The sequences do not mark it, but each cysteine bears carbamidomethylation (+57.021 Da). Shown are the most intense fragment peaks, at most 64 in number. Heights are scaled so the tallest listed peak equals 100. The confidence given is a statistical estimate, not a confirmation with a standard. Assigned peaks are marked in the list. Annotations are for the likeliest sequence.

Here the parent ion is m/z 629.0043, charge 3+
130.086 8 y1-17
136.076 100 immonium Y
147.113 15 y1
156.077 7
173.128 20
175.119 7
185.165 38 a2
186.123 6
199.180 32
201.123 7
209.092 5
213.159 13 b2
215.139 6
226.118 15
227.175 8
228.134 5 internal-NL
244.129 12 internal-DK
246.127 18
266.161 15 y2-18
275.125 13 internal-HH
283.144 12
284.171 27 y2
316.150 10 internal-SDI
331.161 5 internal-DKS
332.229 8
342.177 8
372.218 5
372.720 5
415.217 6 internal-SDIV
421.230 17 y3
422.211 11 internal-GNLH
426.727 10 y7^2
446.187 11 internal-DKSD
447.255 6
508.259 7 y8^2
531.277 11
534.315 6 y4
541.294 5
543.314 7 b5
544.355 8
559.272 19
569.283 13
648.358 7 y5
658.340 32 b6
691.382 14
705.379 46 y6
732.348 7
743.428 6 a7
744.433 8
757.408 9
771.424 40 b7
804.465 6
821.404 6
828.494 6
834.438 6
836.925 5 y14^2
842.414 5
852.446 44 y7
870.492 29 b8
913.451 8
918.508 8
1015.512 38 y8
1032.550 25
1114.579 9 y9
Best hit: LVDKSDIVYFGNLHHK
Estimated confidence: near certain
Modifications: none | Theoretical neutral mass: 1883.9894 Da | Precursor error: +0.9 ppm | Share of listed intensity explained: 64% | Bonds covered: 12 of 15 | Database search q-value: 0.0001 | Taxon: Roseburia intestinalis | Measured neutral mass: 1883.991 Da

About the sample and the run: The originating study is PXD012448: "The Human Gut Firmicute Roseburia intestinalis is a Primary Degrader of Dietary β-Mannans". The biological material was derived from Roseburia intestinalis L1-82. The sample: strain: L1-82; genome: PRJNA30005; medium: YCFA with 0.5% glucose; time: mid-exponential phase. Digested with trypsin. Mass spectrometer Q Exactive, fragmentation HCD.